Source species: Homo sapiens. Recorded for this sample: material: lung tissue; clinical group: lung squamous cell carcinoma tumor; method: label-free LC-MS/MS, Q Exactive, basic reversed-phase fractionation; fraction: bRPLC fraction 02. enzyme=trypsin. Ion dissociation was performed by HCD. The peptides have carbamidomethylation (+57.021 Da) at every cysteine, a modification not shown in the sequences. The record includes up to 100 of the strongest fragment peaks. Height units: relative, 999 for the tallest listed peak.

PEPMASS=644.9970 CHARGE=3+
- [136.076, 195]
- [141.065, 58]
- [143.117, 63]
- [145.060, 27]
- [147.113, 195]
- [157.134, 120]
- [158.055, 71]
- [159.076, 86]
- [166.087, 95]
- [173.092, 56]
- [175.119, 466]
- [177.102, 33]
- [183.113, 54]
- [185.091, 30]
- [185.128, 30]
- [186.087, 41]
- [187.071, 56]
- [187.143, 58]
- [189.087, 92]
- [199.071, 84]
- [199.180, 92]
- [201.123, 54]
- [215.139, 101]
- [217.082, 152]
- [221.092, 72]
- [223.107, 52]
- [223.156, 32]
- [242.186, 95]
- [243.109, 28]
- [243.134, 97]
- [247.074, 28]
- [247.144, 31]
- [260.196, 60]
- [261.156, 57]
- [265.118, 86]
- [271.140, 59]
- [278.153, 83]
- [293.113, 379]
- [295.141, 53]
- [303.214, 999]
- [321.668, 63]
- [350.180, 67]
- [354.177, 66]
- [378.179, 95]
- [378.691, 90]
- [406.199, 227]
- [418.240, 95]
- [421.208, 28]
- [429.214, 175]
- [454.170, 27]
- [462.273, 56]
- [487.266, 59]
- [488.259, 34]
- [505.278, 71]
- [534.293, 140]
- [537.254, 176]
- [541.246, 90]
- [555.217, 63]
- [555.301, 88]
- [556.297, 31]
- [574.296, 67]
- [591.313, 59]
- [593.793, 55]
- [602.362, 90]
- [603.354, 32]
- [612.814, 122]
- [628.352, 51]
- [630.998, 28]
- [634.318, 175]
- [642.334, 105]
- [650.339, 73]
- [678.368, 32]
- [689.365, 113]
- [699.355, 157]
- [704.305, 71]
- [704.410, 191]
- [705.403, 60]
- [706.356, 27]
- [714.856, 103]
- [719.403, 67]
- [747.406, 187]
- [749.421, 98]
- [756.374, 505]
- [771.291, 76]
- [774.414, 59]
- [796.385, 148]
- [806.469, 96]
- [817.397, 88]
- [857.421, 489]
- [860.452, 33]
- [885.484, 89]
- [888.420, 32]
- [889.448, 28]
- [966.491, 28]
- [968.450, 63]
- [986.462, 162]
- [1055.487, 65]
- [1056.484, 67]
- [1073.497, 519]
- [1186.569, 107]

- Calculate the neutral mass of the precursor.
  From (m/z − 1.00728) × 3 we get 1931.969 Da.

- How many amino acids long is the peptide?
  Residues: 17.

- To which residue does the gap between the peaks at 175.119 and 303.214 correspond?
  It works out to 128.095, which fits lysine (K) (residue mass 128.095).

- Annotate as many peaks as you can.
  303.214 [y2], 1073.497 [y10], 756.374 [y7], 857.421 [y8], 175.119 [y1], 293.113 [YE internal], 406.199 [YEL internal], 136.076 [immonium Y], 747.406 [b6], 537.254 [y10(2+)], 429.214 [y8(2+)], 634.318 [b5], 986.462 [y9], 699.355 [y6], 217.082 [SE internal], 796.385 [y14(2+)], 534.293 [LKYE internal], 1186.569 [y11], 642.334 [y5], 714.856 [y13(2+)], 215.139 [EL-CO internal], 243.134 [EL internal], 242.186 [LK internal], 418.240 [y3], 189.087 [SE-CO internal], 378.691 [y7(2+)], 555.301 [y4], 159.076 [TG internal], 265.118 [YE-CO internal], 199.071 [SE-H2O internal], 278.153 [y4(2+)], 650.339 [y12(2+)], 505.278 [b4], 1056.484 [y10-H2O M+1], 350.180 [y6(2+)], 719.403 [a6], 1055.487 [y10-H2O], 321.668 [y5(2+)], 968.450 [y9-H2O], 487.266 [b4-H2O], 141.065 [TG-H2O internal], 593.793 [y11(2+)], 183.113 [IS-H2O internal], 201.123 [IS internal], 421.208 [KYE internal], 145.060 [GS internal]

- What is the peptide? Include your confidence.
  * [+43.0058]-GLKYELISETGGSHDKR: 0.99

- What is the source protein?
  Spermatid perinuclear RNA-binding protein (STRBP, Q96SI9), residues 524 to 540; it is shared, with other genes numbering 1.

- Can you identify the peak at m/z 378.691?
  m/z 378.691 is y7(2+): the last 7 residues (GGSHDKR), charge 2+.

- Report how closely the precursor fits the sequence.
  The m/z calculates to 644.9973, so the error is -0.5 ppm.

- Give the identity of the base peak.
  The peak at m/z 303.214 is assigned to y2, which represents the last 2 residues (KR), charge 1+.